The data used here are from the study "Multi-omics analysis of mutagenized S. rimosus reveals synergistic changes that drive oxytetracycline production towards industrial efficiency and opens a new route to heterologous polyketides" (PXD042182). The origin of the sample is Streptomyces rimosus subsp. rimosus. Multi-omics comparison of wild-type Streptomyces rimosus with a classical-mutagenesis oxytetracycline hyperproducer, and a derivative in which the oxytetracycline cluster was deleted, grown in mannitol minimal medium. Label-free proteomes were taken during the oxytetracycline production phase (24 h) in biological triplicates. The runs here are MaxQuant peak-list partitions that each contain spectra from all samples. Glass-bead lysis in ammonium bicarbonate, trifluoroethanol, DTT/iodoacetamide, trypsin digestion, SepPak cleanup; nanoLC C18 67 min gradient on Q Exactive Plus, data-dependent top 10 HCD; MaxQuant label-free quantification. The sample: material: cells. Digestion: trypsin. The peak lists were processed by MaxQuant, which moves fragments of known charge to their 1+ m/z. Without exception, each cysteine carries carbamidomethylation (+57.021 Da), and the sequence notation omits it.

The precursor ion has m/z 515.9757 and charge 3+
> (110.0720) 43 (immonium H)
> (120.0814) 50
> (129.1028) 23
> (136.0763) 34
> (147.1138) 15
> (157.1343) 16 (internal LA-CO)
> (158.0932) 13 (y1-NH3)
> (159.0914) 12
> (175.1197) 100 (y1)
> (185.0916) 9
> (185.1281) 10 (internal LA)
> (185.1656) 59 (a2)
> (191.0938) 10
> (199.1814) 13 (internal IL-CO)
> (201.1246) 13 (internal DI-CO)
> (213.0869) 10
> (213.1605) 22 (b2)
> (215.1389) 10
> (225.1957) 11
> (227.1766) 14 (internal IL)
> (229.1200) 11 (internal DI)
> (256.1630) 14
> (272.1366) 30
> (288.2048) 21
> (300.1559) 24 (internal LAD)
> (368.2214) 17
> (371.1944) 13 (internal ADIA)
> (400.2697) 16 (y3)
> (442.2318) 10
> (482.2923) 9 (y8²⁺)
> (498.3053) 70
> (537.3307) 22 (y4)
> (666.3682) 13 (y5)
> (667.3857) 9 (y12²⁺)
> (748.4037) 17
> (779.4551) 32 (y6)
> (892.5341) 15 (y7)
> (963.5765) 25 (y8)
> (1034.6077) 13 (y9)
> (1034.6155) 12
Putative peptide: VLADIAAILEHPKR (confidence 99%)
Monoisotopic mass: 1544.9039 Da; Mass error: +0.9 ppm; Explained intensity: 58%; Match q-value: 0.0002; Protein match: Dihydrolipoamide acetyltransferase component of pyruvate dehydrogenase complex (pdhC, A0ABY3Z3B4); Protein positions: 459-472; Species: Streptomyces rimosus; Measured neutral mass: 1544.905 Da; Order taken from the database: V1-L2, A3-I5, P12-K13